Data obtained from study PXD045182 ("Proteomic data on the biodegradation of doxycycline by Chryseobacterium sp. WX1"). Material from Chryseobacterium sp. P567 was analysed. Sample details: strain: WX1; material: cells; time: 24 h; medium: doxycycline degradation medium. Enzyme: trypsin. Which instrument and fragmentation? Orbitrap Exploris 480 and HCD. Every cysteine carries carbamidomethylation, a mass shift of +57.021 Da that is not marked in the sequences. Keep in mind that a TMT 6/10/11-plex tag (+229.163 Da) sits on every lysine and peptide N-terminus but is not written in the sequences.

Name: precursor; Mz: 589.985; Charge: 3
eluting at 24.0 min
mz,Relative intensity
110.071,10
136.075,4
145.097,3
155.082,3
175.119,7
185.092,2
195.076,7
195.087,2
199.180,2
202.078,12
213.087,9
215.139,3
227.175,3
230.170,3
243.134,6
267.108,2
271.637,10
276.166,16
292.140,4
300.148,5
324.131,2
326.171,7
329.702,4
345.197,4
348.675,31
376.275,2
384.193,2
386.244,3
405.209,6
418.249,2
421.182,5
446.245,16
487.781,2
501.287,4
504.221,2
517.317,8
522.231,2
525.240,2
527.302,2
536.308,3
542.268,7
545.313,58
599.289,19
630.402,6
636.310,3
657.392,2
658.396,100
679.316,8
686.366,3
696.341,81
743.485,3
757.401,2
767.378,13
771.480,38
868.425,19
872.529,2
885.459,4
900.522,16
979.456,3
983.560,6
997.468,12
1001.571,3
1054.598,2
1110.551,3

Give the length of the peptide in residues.
The peptide has 14 residues.

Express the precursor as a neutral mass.
(m/z − 1.00728) × 3 = 1766.933 Da.

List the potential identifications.
DTVLLETAPGHETR [0.99]

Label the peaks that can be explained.
175.119	y1
276.166	y2
405.209	y3
542.268	y4
271.637	y4^2
599.289	y5
300.148	y5^2
696.341	y6
348.675	y6^2
767.378	y7
384.193	y7^2
868.425	y8
997.468	y9
1110.551	y10
345.197	b1
446.245	b2
545.313	b3
658.396	b4
771.480	b5
900.522	b6
1001.571	b7
525.240	y4-NH3
679.316	y6-NH3
979.456	y9-H2O
527.302	b3-H2O
983.560	b7-H2O
1054.598	b8-H2O
418.249	a2
517.317	a3
630.402	a4
743.485	a5
872.529	a6
155.082	int. PG
195.087	int. GH
199.180	int. LL-CO
215.139	int. LE-CO
227.175	int. LL
243.134	int. LE
267.108	int. HE
292.140	int. PGH
324.131	int. GHE
421.182	int. PGHE
522.231	int. PGHET
110.071	imm(H)
230.170	intact tag

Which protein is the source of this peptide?
Erythronolide synthase (AOB46_02805, A0A0N0IYA3, Chryseobacterium indologenes), residues 519 to 532; it is shared, with other genes numbering 2.

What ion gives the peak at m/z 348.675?
At m/z 348.675 the ion is y6^2, which denotes the last 6 residues (PGHETR), charge 2+.

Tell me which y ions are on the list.
y1, y2, y3, y4, y5, y6, y7, y8, y9 and y10.

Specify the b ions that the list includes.
b1, b2, b3, b4, b5, b6 and b7.